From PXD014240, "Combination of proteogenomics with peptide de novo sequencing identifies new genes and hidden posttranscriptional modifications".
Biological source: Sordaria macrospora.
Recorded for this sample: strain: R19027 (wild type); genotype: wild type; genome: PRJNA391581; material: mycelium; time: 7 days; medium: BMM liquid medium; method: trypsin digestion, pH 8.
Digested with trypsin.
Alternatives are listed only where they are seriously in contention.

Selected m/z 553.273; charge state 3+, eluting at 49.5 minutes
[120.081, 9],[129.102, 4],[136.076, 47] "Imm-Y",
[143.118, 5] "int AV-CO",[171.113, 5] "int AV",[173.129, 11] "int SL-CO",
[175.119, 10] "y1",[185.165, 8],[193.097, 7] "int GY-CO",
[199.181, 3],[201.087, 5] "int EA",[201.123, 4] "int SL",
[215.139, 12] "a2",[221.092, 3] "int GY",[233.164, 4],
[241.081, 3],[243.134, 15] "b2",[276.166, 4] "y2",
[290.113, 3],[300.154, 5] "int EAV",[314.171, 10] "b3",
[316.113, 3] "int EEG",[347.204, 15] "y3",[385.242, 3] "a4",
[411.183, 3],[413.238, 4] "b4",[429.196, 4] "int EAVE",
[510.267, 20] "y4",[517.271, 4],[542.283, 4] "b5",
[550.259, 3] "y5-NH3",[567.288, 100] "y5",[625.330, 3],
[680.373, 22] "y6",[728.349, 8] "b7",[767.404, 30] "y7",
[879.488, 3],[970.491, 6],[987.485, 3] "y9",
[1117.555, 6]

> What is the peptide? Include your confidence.
IEAVEEGYSLGYATR
ID confidence: 0.99

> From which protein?
Cholesterol oxidase (SMACR_07547, A0A8S8ZZV0), residues 726 to 740.

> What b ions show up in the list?
b2, b3, b4, b5 and b7.

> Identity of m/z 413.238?
Assignment for m/z 413.238: b4, i.e. the first 4 residues (IEAV), charge 1+.